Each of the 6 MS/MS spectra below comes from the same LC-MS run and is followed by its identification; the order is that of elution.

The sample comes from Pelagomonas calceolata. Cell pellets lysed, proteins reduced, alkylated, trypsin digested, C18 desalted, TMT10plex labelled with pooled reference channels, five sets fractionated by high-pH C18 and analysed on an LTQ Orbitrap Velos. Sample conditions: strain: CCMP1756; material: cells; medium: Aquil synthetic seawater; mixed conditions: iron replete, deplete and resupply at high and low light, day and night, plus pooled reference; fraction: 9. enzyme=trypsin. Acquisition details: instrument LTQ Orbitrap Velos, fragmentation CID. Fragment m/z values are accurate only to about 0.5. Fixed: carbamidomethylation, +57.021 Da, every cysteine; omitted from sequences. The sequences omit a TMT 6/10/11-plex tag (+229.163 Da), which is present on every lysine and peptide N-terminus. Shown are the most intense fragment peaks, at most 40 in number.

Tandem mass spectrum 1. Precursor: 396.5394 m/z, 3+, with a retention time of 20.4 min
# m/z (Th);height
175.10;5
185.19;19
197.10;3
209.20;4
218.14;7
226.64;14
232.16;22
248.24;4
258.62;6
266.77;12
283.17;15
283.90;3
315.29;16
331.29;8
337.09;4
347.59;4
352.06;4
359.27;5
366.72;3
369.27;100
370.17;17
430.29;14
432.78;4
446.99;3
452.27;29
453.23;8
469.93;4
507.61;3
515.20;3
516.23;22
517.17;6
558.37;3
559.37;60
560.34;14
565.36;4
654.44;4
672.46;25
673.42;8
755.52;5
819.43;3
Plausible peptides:
#1 EAELM(+15.99)HGR (confident)
Elemental formula: C46[13C]4H83N14[15N]O16S; Residues the ladder does not order: none
Peaks accounted for:
| m/z | ion |
|---|---|
| 175.10 | y1+ |
| 232.16 | y2+ |
| 369.27 | y3+ |
| 185.19 | y3++ |
| 516.23 | y4+ |
| 258.62 | y4++ |
| 315.29 | y5++ |
| 359.27 | b1+ |
| 430.29 | b2+ |
| 559.37 | b3+ |
| 672.46 | b4+ |
| 819.43 | b5+ |
| 654.44 | b4-H2O+ |
| 331.29 | a1+ |
| 370.17 | y3+ isotope |
| 517.17 | y4+ isotope |
| 560.34 | b3+ isotope |
| 673.42 | b4+ isotope |

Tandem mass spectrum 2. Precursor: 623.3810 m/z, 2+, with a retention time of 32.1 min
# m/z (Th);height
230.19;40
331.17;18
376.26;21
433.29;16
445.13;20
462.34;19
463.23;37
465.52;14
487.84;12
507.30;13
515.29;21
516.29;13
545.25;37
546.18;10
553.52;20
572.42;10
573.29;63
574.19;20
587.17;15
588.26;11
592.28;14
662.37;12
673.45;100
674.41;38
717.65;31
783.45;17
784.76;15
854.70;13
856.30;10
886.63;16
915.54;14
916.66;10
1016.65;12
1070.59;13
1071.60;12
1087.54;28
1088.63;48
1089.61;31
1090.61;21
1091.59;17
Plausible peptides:
#1 TNQPISK (confident)
Elemental formula: C49[13C]8H98N12[15N]2O16; Residues the ladder does not order: P4-I5
Peaks accounted for:
| m/z | ion |
|---|---|
| 376.26 | y1+ |
| 463.23 | y2+ |
| 673.45 | y4+ |
| 915.54 | y6+ |
| 331.17 | b1+ |
| 445.13 | b2+ |
| 573.29 | b3+ |
| 783.45 | b5+ |
| 545.25 | a3+ |
| 574.19 | b3+ isotope |
| 674.41 | y4+ isotope |
| 916.66 | y6+ isotope |

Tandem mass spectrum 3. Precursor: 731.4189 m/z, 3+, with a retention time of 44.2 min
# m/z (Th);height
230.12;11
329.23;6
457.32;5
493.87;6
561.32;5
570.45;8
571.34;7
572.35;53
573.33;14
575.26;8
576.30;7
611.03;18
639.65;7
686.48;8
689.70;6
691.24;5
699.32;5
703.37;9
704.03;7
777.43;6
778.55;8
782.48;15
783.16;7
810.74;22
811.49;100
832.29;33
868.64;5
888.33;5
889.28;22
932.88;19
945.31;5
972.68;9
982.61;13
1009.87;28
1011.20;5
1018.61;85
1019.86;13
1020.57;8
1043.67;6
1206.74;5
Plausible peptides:
#1 VQDGKYAGQTGVILER (confident)
Elemental formula: C91[13C]8H164N24[15N]2O29; Residues the ladder does not order: G4-K5, G11-V12
Peaks accounted for:
| m/z | ion |
|---|---|
| 686.48 | y6+ |
| 972.68 | y9+ |
| 1043.67 | y10+ |
| 1206.74 | y11+ |
| 810.74 | y13++ |
| 868.64 | y14++ |
| 932.88 | y15++ |
| 329.23 | b1+ |
| 457.32 | b2+ |
| 572.35 | b3+ |
| 493.87 | b5++ |
| 575.26 | b6++ |
| 611.03 | b7++ |
| 639.65 | b8++ |
| 703.37 | b9++ |
| 832.29 | b12++ |
| 945.31 | b14++ |
| 1009.87 | b15++ |
| 782.48 | b11++ or y12++ |
| 573.33 | b3+ isotope |

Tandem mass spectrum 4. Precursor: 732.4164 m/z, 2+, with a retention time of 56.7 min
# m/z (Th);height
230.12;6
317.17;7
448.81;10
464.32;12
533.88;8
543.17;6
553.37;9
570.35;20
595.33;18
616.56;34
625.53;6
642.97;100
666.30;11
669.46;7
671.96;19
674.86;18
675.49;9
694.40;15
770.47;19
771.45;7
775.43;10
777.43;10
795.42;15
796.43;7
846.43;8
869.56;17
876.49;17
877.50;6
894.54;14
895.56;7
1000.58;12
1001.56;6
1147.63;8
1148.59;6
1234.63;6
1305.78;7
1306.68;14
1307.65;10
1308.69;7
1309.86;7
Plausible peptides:
#1 SFMVTVPQGLR (confident)
Elemental formula: C63[13C]4H111N16[15N]O17S; Residues the ladder does not order: P7-R11
Peaks accounted for:
| m/z | ion |
|---|---|
| 570.35 | y5+ |
| 669.46 | y6+ |
| 770.47 | y7+ |
| 869.56 | y8+ |
| 1000.58 | y9+ |
| 1147.63 | y10+ |
| 317.17 | b1+ |
| 464.32 | b2+ |
| 595.33 | b3+ |
| 694.40 | b4+ |
| 795.42 | b5+ |
| 894.54 | b6+ |
| 553.37 | y5-NH3+ |
| 777.43 | b5-H2O+ |
| 876.49 | b6-H2O+ |
| 771.45 | y7+ isotope |
| 796.43 | b5+ isotope |
| 895.56 | b6+ isotope |
| 1001.56 | y9+ isotope |
| 1148.59 | y10+ isotope |

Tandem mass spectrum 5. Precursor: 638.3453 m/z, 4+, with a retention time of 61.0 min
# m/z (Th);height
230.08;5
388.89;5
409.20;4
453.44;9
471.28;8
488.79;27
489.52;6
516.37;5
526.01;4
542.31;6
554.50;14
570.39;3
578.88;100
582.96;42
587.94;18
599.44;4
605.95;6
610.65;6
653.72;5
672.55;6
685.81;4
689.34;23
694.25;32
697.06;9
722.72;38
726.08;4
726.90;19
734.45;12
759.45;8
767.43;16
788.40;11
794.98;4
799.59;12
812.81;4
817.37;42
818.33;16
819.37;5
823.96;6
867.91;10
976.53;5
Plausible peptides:
#1 NTALFEAMGVLKPNECAAR (probable)
Elemental formula: C105[13C]8H186N28[15N]2O32S2; Residues the ladder does not order: N1-A3, L4-E6, V10-L11, P13-R19
Peaks accounted for:
| m/z | ion |
|---|---|
| 817.37 | y7+ |
| 409.20 | y7++ |
| 587.94 | y8++ |
| 694.25 | y10++ |
| 722.72 | y11++ |
| 788.40 | y12++ |
| 516.37 | b3+ |
| 453.44 | b6++ |
| 976.53 | b7+ |
| 488.79 | b7++ |
| 554.50 | b8++ |
| 582.96 | b9++ |
| 689.34 | b11++ |
| 867.91 | b12++ |
| 759.45 | b5-NH3+ |
| 818.33 | y7+ isotope |

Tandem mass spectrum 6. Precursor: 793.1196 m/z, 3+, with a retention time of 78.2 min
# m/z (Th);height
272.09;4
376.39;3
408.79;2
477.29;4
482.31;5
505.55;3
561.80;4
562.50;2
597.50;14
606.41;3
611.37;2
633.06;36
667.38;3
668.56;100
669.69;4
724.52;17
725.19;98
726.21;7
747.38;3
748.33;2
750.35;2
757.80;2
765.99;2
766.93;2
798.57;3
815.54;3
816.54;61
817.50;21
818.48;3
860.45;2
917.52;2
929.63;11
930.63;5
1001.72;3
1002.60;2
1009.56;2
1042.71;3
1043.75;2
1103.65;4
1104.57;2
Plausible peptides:
#1 SDFDPFALAAAILPLETK (probable)
Elemental formula: C106[13C]8H179N21[15N]2O31; Residues the ladder does not order: S1-A7, L8-A9, P14-L15
Peaks accounted for:
| m/z | ion |
|---|---|
| 376.39 | y1+ |
| 477.29 | y2+ |
| 606.41 | y3+ |
| 816.54 | y5+ |
| 929.63 | y6+ |
| 1042.71 | y7+ |
| 1009.56 | b7+ |
| 597.50 | b9++ |
| 633.06 | b10++ |
| 668.56 | b11++ |
| 725.19 | b12++ |
| 1001.72 | b17++ |
| 798.57 | y5-H2O+ |
| 817.50 | y5+ isotope |
| 930.63 | y6+ isotope |